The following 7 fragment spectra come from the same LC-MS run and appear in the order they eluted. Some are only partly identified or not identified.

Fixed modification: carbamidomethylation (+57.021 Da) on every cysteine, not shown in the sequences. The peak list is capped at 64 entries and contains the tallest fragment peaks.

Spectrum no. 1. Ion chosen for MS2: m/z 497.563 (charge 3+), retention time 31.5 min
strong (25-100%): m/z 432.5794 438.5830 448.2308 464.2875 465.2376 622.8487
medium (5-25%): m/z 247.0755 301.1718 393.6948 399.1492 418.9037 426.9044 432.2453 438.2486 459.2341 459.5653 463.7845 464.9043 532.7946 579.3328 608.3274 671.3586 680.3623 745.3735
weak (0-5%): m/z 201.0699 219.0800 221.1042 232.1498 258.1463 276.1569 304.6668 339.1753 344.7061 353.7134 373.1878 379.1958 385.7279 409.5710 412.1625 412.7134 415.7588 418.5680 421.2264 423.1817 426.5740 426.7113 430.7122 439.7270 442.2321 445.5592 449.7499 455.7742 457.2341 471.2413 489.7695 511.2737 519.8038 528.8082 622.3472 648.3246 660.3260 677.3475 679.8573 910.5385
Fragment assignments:
| m/z | ion |
|---|---|
| 276.1569 | y2 |
| 648.3246 | y6 |
| 745.3735 | y7 |
| 373.1878 | y7²⁺ |
| 258.1463 | y2-H2O |
| 423.1817 | b4-H3PO4 |
| 464.9043 | precursor-H3PO4³⁺ |
Plausible peptides:
- AMHT(+79.97)PKPSVGEEK, 0.90
Formula: C60H100N17O23PS
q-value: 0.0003
Observed mass: 1489.667 Da

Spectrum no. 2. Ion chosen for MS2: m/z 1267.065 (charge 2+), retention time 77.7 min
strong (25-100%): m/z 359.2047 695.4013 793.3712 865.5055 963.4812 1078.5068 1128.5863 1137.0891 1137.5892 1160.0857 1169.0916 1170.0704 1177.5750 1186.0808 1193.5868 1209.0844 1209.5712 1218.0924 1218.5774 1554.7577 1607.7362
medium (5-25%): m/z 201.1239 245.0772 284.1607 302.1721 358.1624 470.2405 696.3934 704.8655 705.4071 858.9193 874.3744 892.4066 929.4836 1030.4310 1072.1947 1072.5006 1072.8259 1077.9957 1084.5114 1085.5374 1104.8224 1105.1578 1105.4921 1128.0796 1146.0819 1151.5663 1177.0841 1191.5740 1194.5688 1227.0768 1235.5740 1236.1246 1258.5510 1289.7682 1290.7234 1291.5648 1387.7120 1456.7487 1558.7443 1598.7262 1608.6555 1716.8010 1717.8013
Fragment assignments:
| m/z | ion |
|---|---|
| 359.2047 | y3 |
| 793.3712 | y6 |
| 963.4812 | y8 |
| 1078.5068 | y9 |
| 1387.7120 | y12 |
| 695.4013 | y6-H3PO4 |
| 865.5055 | y8-H3PO4 |
| 874.3744 | b9-H2O |
| 1258.5510 | precursor-NH3²⁺ |
Plausible peptides:
- AGM(+15.99)SSNQSISS(+79.97)PVLDAVPRT(+79.97)PSR, 0.45
- AGM(+15.99)S(+79.97)SNQSISSPVLDAVPRT(+79.97)PSR, 0.15
- AGM(+15.99)SS(+79.97)NQSISSPVLDAVPRT(+79.97)PSR, 0.15
- AGM(+15.99)SSNQSIS(+79.97)SPVLDAVPRT(+79.97)PSR, 0.10
- something unlisted, 0.15
These differ only in where the modification sits.
Observed mass: 2532.115 Da

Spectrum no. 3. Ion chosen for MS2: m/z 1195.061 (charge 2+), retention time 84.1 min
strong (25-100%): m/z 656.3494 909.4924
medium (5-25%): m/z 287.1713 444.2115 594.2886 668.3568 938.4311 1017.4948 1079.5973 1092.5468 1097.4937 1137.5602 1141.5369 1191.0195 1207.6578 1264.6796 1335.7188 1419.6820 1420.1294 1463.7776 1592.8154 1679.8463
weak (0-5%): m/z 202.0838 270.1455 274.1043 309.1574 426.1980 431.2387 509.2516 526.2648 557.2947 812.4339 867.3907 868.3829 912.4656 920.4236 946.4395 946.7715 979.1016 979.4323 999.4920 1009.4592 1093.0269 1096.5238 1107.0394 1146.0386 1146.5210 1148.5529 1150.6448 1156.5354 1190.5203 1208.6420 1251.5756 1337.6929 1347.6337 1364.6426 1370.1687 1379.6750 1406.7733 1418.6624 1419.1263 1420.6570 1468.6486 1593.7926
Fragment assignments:
| m/z | ion |
|---|---|
| 431.2387 | y5 |
| 656.3494 | y8 |
| 812.4339 | y10 |
| 909.4924 | y11 |
| 1079.5973 | y13 |
| 1150.6448 | y14 |
| 1207.6578 | y15 |
| 1264.6796 | y16 |
| 1335.7188 | y17 |
| 668.3568 | y17²⁺ |
| 1463.7776 | y19 |
| 1592.8154 | y20 |
| 1679.8463 | y21 |
| 270.1455 | b3-H3PO4 |
| 274.1043 | internal SEG |
Plausible peptides:
- S(+79.97)SLVNESEGAAGGAGIPGVPGAGAGAR, 0.85
- SS(+79.97)LVNESEGAAGGAGIPGVPGAGAGAR, 0.10
These differ only in where the modification sits.
Formula: C95H158N31O39P
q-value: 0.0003
Observed mass: 2388.107 Da

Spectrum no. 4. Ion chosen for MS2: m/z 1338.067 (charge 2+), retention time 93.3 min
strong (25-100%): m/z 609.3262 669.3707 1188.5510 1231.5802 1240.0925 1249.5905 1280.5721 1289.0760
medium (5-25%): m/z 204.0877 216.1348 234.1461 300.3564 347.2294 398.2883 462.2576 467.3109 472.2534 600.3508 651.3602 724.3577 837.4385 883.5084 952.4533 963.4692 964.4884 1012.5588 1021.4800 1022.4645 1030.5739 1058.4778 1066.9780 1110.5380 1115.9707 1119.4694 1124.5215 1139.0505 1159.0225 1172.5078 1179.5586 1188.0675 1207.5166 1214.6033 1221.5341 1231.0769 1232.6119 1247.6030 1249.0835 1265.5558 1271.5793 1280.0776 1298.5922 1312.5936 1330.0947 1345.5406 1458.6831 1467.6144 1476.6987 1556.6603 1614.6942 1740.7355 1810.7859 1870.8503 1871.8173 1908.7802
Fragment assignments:
| m/z | ion |
|---|---|
| 234.1461 | y2 |
| 347.2294 | y3 |
| 462.2576 | y4 |
| 609.3262 | y5 |
| 724.3577 | y6 |
| 837.4385 | y7 |
| 952.4533 | y8 |
| 1119.4694 | y9 |
| 1908.7802 | y16 |
| 472.2534 | b4 |
| 600.3508 | b5 |
| 963.4692 | b8 |
| 1110.5380 | b9 |
| 1312.5936 | b11 |
| 1556.6603 | b13 |
| 216.1348 | y2-H2O |
| 1021.4800 | y9-H3PO4 |
| 1265.5558 | y11-H3PO4 |
| 1345.5406 | y11-H2O |
| 1467.6144 | y13-H3PO4 |
| 1614.6942 | y14-H3PO4 |
| 1810.7859 | y16-H3PO4 |
| 669.3707 | b6-H3PO4 |
| 1012.5588 | b9-H3PO4 |
| 1179.5586 | b10-H2O |
| 1458.6831 | b13-H3PO4 |
| 1740.7355 | b15-H3PO4 |
| 1115.9707 | b19-H3PO4²⁺ |
| 1172.5078 | b20-H3PO4²⁺ |
| 1289.0760 | precursor-H3PO4²⁺ |
| 398.2883 | internal LRK |
Plausible peptides:
- SDLRKS(+79.97)PVFSDEDS(+79.97)DLDFDISK, 0.99
Formula: C108H169N27O48P2
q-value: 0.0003
Observed mass: 2674.119 Da

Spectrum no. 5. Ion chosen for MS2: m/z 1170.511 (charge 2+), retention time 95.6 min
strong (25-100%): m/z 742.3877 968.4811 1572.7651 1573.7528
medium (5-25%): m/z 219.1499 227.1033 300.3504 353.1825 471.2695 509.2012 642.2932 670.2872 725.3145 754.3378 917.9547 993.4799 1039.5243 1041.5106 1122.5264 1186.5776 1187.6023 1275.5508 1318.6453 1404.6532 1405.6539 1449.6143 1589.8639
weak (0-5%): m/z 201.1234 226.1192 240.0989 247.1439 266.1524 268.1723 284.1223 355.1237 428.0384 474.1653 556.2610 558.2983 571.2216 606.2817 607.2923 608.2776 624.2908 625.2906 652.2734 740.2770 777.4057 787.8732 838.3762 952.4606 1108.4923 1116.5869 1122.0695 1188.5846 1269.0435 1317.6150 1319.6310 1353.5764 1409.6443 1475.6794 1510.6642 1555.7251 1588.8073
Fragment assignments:
| m/z | ion |
|---|---|
| 471.2695 | y5 |
| 558.2983 | y6 |
| 742.3877 | y8 |
| 968.4811 | y10 |
| 1039.5243 | y11 |
| 1186.5776 | y12 |
| 1317.6150 | y13 |
| 1404.6532 | y14 |
| 1475.6794 | y15 |
| 1572.7651 | y16 |
| 1555.7251 | y16-NH3 |
| 474.1653 | b5-H3PO4 |
| 571.2216 | b6-H3PO4 |
| 670.2872 | b7-H3PO4 |
| 838.3762 | b9-H3PO4 |
| 226.1192 | internal PGA |
| 1405.6539 | y14 M+1 |
Plausible peptides:
- SAMDS(+79.97)PVPASMFAPEPSSPGAAR, 0.60
- S(+79.97)AMDSPVPASMFAPEPSSPGAAR, 0.40
These differ only in where the modification sits.
Observed mass: 2339.007 Da

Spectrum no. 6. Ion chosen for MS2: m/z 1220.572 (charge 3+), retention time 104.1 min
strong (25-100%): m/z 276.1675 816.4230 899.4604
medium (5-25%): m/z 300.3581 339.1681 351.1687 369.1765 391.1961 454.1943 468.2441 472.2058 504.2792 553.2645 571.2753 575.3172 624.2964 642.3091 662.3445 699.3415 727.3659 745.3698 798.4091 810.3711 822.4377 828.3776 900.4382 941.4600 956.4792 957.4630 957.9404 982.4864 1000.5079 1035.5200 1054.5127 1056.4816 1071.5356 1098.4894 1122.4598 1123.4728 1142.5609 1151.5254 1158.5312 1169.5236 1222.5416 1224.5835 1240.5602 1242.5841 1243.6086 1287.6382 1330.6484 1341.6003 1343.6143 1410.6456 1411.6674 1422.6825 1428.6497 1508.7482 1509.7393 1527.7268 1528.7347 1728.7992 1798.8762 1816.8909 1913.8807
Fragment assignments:
| m/z | ion |
|---|---|
| 276.1675 | y2 |
| 391.1961 | y3 |
| 504.2792 | y4 |
| 575.3172 | y5 |
| 662.3445 | y6 |
| 816.4230 | y8 |
| 1098.4894 | y10 |
| 1169.5236 | y11 |
| 1240.5602 | y12 |
| 1341.6003 | y13 |
| 1428.6497 | y14 |
| 1527.7268 | y15 |
| 1913.8807 | y19 |
| 957.4630 | y19²⁺ |
| 472.2058 | b4 |
| 571.2753 | b5 |
| 642.3091 | b6 |
| 699.3415 | b7 |
| 828.3776 | b8 |
| 941.4600 | b9 |
| 1056.4816 | b10 |
| 1242.5841 | b12 |
| 1343.6143 | b13 |
| 798.4091 | y8-H2O |
| 899.4604 | y9-H3PO4 |
| 1000.5079 | y10-H3PO4 |
| 1071.5356 | y11-H3PO4 |
| 1151.5254 | y11-H2O |
| 1142.5609 | y12-H3PO4 |
| 1222.5416 | y12-H2O |
| 1243.6086 | y13-H3PO4 |
| 1330.6484 | y14-H3PO4 |
| 1410.6456 | y14-H2O |
| 339.1681 | b3-H2O |
| 454.1943 | b4-H2O |
| 553.2645 | b5-H2O |
| 624.2964 | b6-H2O |
| 810.3711 | b8-H2O |
| 1224.5835 | b12-H2O |
| 1728.7992 | b18-H2O |
| 1528.7347 | y15 M+1 |
Plausible peptides:
- EINDVAGEIDSVTSSGTAPSTTVSTAATT(+79.97)PGSAIDTR, 0.98
Formula: C146H244N41O66P
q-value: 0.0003
Observed mass: 3658.694 Da

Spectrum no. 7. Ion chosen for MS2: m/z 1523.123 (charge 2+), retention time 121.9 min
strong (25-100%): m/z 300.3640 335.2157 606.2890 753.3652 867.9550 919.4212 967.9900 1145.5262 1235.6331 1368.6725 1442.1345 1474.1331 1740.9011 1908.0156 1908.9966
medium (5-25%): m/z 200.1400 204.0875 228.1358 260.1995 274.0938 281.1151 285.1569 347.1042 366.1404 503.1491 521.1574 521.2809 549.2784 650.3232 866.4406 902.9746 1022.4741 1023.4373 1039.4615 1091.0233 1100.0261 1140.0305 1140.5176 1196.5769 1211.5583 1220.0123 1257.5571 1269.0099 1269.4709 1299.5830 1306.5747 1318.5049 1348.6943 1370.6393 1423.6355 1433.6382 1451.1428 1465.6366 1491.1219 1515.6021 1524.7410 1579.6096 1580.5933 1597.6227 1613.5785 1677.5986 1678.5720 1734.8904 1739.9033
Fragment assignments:
| m/z | ion |
|---|---|
| 260.1995 | y2 |
| 549.2784 | y4 |
| 606.2890 | y5 |
| 753.3652 | y6 |
| 866.4406 | y7 |
| 1368.6725 | y11 |
| 1524.7410 | y12 |
| 1734.8904 | y14 |
| 867.9550 | y14²⁺ |
| 1140.0305 | y18²⁺ |
| 1306.5747 | y21²⁺ |
| 521.1574 | b4 |
| 1677.5986 | b13 |
| 967.9900 | y16-H3PO4²⁺ |
| 1091.0233 | y18-H3PO4²⁺ |
| 1257.5571 | y21-H3PO4²⁺ |
| 503.1491 | b4-H2O |
| 1579.6096 | b13-H3PO4 |
| 1613.5785 | b13-CH4SO |
| 1474.1331 | precursor-H3PO4²⁺ |
| 1491.1219 | precursor-CH4SO²⁺ |
| 347.1042 | internal GCE |
Plausible peptides:
- (+42.01)-M(+15.99)EDSMDMDMS(+79.97)PLRPQNYLFGCELK, 0.99
Formula: C124H194N31O46PS5
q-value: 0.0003
Observed mass: 3044.231 Da

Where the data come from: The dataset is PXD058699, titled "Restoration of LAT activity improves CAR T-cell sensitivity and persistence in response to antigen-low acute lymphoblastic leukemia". Sampled organism(s): Homo sapiens. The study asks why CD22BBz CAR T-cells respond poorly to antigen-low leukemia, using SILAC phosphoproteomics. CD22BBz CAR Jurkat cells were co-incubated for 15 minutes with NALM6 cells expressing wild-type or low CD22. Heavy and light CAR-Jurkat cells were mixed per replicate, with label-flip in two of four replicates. Digestion: trypsin. Run on Q Exactive HF-X, fragmented with HCD.